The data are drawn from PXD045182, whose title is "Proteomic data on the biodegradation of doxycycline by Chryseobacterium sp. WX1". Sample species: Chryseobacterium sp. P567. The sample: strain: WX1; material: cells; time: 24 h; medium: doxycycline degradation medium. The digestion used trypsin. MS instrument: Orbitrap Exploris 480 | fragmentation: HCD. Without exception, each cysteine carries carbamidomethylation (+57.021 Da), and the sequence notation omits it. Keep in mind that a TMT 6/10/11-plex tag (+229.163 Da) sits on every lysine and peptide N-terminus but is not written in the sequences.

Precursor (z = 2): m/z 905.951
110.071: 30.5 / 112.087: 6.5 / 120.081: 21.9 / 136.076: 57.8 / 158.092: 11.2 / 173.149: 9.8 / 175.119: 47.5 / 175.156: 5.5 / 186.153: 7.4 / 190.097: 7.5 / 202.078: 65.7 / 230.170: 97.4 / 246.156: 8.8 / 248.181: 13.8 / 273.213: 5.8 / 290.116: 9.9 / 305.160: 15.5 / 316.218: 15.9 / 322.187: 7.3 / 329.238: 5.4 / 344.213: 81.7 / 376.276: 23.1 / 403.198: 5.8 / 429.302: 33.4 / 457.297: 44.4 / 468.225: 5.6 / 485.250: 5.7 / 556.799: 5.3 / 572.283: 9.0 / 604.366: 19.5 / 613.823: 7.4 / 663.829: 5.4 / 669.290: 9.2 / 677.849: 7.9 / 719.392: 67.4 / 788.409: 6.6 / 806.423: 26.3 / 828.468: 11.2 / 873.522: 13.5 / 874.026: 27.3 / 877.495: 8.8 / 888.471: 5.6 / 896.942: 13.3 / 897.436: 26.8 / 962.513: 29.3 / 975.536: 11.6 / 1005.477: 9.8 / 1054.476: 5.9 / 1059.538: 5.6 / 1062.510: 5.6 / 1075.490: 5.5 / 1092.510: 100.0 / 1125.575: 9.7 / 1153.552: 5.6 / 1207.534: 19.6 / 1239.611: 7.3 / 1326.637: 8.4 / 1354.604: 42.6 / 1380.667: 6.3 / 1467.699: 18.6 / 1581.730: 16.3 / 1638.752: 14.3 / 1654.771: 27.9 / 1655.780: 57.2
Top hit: NIFDSVGYNSYFR (99%)
Matched intensity: 65%
Backbone bonds with an ion: 11 of 12
From protein: TonB-dependent siderophore receptor (EU348_12360, A0A411DNI3)
Protein positions: 691-703
Termini: one end was not made by the enzyme
Peak identities:
1092.510	y9
230.170	tag ion
344.213	b1
719.392	b4
136.076	Y immonium
175.119	y1
457.297	b2
1354.604	y11
429.302	a2
962.513	b7
897.436	parent-NH3²⁺
806.423	b5
120.081	F immonium
1207.534	y10
604.366	b3
1467.699	y12
316.218	a1
305.160	y2-NH3
896.942	parent-H2O²⁺
158.092	y1-NH3
1005.477	y8
1125.575	b8
572.283	y4
1239.611	b9
322.187	y2
788.409	b5-H2O
112.087	R-NH3 immonium
485.250	y3
468.225	y3-NH3
888.471	b6-NH3
1075.490	y9-NH3